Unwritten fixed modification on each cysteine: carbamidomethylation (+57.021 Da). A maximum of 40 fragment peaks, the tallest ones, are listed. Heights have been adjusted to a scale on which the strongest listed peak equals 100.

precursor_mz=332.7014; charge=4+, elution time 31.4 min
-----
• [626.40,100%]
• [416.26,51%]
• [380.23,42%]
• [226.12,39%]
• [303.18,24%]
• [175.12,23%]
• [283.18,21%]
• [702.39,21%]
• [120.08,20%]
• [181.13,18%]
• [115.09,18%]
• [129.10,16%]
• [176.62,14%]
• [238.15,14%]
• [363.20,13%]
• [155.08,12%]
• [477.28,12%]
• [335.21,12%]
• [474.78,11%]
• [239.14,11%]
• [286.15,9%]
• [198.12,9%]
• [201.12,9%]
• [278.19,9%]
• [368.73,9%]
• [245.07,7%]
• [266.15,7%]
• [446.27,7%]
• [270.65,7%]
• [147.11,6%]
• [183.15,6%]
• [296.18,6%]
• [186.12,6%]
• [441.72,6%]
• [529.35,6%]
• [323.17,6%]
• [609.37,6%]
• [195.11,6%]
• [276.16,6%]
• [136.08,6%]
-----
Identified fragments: 175.12: y1+; 303.18: y2+; 416.26: y3+; 529.35: y4+; 626.40: y5+; 474.78: y8++; 186.12: b2+; 283.18: b3+; 380.23: b4+; 477.28: b5+; 239.14: b5++; 702.39: b7+; 286.15: y2-NH3+; 609.37: y5-NH3+; 266.15: b3-NH3+; 363.20: b4-NH3+; 155.08: GP internal; 195.11: PP internal; 198.12: PQ-CO internal; 226.12: PQ internal; 323.17: PPQ internal
Peptide matches:
* KGPPPPQPLLQR (99%)
Mods: none
Chemical formula: C61H102N18O15
Precursor error: -0.5 ppm
Share of listed intensity explained: 69%
Cleavages seen: 9 of 11
Organism: Homo sapiens
Measured neutral mass: 1326.776 Da
Order not fixed by the main ion series: K1-G2, P6-Q7

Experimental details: This one is from Homo sapiens. For digestion, trypsin was used. Fragmentation was done with HCD.